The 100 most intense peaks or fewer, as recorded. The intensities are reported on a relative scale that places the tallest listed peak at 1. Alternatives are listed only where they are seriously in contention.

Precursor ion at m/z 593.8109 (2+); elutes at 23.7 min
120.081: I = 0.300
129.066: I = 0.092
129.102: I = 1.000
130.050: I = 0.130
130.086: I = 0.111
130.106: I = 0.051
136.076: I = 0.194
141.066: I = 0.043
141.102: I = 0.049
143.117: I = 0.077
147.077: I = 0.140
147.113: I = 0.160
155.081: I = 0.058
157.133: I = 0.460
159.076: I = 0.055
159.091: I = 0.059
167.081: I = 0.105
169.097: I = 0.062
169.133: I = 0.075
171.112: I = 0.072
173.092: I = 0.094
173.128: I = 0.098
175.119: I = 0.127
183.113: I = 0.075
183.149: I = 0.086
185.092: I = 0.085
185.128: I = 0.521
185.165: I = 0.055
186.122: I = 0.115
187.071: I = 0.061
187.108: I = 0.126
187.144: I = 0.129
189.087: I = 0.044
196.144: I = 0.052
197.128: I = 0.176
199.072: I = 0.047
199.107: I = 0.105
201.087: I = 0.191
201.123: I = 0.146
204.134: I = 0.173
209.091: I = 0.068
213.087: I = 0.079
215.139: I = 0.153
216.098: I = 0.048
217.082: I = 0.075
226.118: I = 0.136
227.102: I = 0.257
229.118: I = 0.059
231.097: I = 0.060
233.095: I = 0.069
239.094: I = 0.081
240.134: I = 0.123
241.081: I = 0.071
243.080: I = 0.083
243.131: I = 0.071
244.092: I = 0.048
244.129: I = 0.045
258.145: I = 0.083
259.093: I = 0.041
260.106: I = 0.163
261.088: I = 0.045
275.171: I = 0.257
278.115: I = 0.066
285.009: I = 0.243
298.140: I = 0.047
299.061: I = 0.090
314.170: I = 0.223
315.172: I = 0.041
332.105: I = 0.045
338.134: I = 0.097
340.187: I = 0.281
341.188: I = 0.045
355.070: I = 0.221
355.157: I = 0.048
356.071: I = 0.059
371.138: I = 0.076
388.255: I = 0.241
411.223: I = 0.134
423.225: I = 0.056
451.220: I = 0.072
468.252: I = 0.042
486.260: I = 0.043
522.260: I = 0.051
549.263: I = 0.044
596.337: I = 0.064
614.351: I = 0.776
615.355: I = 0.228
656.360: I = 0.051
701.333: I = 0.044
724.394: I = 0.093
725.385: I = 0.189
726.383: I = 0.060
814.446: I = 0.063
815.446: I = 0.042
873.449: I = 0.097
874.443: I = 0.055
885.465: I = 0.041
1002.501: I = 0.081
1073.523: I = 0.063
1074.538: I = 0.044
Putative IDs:
  IAEMQPELAGK [high]
Mods: none | Calculated monoisotopic mass: 1185.6064 Da | Precursor error: +0.7 ppm | Bond coverage: 8 of 10 | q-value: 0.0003 | Precursor neutral mass: 1185.607 Da
Explained peaks: 147.11 y1+, 204.13 y2+, 275.17 y3+, 388.26 y4+, 614.35 y6+, 873.45 y8+, 1073.52 y10+, 185.13 b2+, 314.17 b3+, 129.10 y1-H2O+, 130.09 y1-NH3+, 186.12 y2-H2O+, 187.11 y2-NH3+, 258.15 y3-NH3+, 596.34 y6-H2O+, 724.39 y7-H2O+, 725.39 y7-NH3+, 157.13 a2+, 340.19 int(PEL), 411.22 int(PELA), 130.11 y1-H2O+ iso1, 315.17 b3+ iso1, 341.19 int(PEL) iso1, 615.36 y6+ iso1, 726.38 y7-NH3+ iso1

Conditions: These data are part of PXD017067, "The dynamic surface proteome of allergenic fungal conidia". The sample: organism: Alternaria alternata; material: resting conidia. The peptides result from digestion with trypsin. Instrument used: Q Exactive.